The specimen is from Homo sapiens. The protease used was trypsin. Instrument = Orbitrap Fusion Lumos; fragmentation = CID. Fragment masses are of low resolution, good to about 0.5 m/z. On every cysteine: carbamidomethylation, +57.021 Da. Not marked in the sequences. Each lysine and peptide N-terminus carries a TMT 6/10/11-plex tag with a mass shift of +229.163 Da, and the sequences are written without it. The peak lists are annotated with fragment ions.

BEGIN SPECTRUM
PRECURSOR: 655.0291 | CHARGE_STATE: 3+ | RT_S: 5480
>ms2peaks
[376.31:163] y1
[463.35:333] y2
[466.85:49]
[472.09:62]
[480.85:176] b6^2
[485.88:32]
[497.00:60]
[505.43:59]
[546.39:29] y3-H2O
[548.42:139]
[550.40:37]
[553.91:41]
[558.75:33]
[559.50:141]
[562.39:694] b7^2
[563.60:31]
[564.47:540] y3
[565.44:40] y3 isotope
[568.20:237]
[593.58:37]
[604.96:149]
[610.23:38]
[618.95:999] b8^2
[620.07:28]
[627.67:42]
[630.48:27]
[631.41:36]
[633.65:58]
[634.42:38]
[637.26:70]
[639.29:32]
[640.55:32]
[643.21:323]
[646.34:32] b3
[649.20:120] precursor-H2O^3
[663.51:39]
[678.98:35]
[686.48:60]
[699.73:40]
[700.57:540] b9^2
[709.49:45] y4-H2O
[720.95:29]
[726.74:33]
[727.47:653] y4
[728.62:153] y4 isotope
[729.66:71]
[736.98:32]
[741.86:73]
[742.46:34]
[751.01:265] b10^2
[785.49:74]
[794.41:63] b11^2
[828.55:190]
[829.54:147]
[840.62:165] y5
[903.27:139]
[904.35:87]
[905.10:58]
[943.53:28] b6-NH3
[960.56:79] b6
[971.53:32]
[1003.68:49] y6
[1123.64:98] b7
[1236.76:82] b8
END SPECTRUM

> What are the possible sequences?
REMVSQYLYTSK (99%)